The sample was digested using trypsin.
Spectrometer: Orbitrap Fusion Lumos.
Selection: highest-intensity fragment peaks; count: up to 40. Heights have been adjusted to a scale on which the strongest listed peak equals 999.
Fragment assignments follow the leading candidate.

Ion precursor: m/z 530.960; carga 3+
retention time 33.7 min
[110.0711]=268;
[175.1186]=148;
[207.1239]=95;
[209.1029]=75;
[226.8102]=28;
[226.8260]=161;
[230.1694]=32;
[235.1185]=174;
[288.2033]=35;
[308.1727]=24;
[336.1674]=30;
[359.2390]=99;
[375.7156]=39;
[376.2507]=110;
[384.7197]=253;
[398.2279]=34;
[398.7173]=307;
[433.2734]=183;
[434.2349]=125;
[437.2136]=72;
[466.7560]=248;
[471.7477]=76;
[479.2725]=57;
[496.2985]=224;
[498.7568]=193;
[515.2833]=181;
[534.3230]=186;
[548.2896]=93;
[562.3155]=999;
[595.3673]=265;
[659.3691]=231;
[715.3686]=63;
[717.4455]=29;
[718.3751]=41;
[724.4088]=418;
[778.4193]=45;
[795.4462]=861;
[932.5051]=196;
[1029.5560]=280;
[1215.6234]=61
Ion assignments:
y1: 175.1186
y2: 288.2033
y3: 359.2390
y4: 496.2985
y5: 595.3673
y6: 724.4088
y7: 795.4462
y7²⁺: 398.2279
y8: 932.5051
y8²⁺: 466.7560
y9: 1029.5560
y9²⁺: 515.2833
y11: 1215.6234
b1: 376.2507
b2: 433.2734
b3: 562.3155
b4: 659.3691
b5²⁺: 398.7173
b6²⁺: 434.2349
b7²⁺: 498.7568
b8²⁺: 548.2896
y4-NH3: 479.2725
b5-H2O: 778.4193
a3: 534.3230
internal PH-CO: 207.1239
internal HA: 209.1029
internal PH: 235.1185
internal VHA: 308.1727
internal HAEV: 437.2136
imm(H): 110.0711
Top candidate: [TMTpro]-AGEPHAEVHALR - 0.99
Modifications: a TMTpro tag on the N-terminus
Calculated mass: 1589.8599 Da
Bonds covered: 11 of 11